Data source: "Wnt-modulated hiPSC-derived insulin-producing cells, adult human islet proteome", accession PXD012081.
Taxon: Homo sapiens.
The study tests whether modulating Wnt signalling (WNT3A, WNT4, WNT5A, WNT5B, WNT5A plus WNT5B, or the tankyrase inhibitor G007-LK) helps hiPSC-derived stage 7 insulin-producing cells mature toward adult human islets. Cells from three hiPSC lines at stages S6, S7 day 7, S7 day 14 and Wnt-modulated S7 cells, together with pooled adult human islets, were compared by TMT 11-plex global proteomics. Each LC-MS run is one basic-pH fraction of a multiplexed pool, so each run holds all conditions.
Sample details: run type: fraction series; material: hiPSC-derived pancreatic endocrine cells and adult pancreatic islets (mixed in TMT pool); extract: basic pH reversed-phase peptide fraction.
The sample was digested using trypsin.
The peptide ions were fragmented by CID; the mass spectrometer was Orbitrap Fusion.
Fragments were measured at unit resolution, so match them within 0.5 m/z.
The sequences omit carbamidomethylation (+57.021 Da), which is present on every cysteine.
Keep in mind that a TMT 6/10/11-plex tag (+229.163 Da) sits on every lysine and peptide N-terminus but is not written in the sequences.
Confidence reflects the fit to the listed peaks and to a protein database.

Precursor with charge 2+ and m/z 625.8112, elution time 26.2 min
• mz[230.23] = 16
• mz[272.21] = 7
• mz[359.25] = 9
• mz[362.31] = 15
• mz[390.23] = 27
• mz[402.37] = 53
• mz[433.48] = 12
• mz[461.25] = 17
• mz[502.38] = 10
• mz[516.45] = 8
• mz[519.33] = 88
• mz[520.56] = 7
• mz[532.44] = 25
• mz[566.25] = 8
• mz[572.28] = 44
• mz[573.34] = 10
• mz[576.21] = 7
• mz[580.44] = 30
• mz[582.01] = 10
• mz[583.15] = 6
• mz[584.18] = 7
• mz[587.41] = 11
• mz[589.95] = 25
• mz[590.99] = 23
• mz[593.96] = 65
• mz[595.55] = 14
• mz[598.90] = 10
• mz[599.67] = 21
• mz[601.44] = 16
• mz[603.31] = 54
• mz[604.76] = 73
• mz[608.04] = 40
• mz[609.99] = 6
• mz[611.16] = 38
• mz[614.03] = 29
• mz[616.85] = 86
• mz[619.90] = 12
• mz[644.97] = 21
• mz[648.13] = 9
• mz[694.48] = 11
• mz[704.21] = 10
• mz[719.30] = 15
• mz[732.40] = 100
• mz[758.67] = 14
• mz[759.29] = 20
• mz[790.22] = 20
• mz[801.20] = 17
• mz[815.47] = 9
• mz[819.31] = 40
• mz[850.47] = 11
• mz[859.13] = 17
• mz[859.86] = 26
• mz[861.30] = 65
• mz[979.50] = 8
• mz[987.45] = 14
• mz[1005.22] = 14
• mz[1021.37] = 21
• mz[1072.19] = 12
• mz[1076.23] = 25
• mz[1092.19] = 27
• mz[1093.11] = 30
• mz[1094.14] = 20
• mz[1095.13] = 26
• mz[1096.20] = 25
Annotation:
* 362.31 = a1+
* 390.23 = b1+
* 461.25 = b2+
* 519.33 = y4+
* 532.44 = b3+
* 603.31 = b4+
* 616.85 = prec-H2O++
* 648.13 = y5+
* 719.30 = y6+
* 732.40 = b5+
* 790.22 = y7+
* 819.31 = b6+
* 861.30 = y8+
* 987.45 = b7-H2O+
Putative peptide: CAAAESWAR
Probability: 0.99
PTMs: only the fixed ones; Formula: C50[13C]4H84N15[15N]O16S; Monoisotopic mass: 1249.6076 Da; Precursor mass error: +0.2 ppm; Share of listed intensity explained: 37%; Cleavages seen: 6 of 8; From protein: HEAT repeat-containing protein 5A (HEATR5A, Q86XA9); Taxon: Homo sapiens